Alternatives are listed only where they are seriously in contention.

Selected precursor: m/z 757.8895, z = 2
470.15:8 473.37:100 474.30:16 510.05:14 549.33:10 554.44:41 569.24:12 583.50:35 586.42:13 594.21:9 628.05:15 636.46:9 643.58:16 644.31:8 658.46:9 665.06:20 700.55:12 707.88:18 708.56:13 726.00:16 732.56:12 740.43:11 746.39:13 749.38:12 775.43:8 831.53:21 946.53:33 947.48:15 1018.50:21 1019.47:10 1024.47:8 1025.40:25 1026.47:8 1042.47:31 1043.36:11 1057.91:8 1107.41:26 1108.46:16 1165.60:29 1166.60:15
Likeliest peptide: GEGPEVDMNLPK(tmt)
Est. probability: 99%
Runners-up: none in contention
Modifications: a TMT 6/10/11-plex tag on K12
Elemental formula: C62[13C]4H108N15[15N]O22S
Calculated monoisotopic mass: 1513.7649 Da
Precursor error: -0.3 ppm
Cleavages seen: 8 of 11
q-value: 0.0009
Neutral mass: 1513.764 Da
Residues whose order the peaks leave open: G1-E2, P4-E5, P11-K12
Marked peaks: b5 470.15 | y2 473.37 | y2 isotope 474.30 | b6 569.24 | y3 586.42 | y9²⁺ 636.46 | y10²⁺ 665.06 | y4 700.55 | y5 831.53 | y6 946.53 | y6 isotope 947.48 | b10-H2O 1024.47 | b10-NH3 1025.40 | b10-NH3 isotope 1026.47 | b10 1042.47 | b10 isotope 1043.36

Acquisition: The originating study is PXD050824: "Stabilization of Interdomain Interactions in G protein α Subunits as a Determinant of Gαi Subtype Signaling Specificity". Source species: Homo sapiens. The digesting enzyme was trypsin. Tandem mass spectra were obtained on Orbitrap Fusion by means of CID fragmentation. Fragment masses are of low resolution, good to about 0.5 m/z.